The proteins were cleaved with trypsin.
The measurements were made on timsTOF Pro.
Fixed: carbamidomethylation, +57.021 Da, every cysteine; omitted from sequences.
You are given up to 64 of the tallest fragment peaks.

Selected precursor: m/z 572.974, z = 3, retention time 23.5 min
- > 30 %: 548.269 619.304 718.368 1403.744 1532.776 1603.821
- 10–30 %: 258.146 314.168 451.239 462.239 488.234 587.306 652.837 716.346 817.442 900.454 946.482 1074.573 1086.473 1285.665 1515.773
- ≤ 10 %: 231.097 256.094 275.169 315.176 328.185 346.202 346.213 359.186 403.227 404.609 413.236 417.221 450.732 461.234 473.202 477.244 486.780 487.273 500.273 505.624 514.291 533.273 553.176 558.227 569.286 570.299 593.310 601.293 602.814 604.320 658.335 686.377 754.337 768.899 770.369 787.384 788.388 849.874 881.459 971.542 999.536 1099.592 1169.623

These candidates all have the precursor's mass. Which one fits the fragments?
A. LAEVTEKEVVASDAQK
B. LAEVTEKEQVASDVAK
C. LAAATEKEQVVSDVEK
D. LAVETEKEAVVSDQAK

A. Matched b and y fragment ions: 21 for A, 13 for B, 2 for C and 14 for D.

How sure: 99%
Annotation: 231.097 (int. TE); 258.146 (y2-NH3); 275.169 (y2); 314.168 (b3); 328.185 (int. EVV); 346.213 (y3); 413.236 (b4); 450.732 (b8^2); 461.234 (y4); 488.234 (int. TEKE); 500.273 (b9^2); 514.291 (b5); 548.269 (y5); 593.310 (y11-H2O^2); 601.293 (y6-H2O); 619.304 (y6); 652.837 (y12^2); 718.368 (y7); 817.442 (y8); 900.454 (b8); 946.482 (y9); 971.542 (a9); 999.536 (b9); 1074.573 (y10); 1169.623 (b11); 1403.744 (y13); 1515.773 (y14-NH3); 1532.776 (y14); 1603.821 (y15)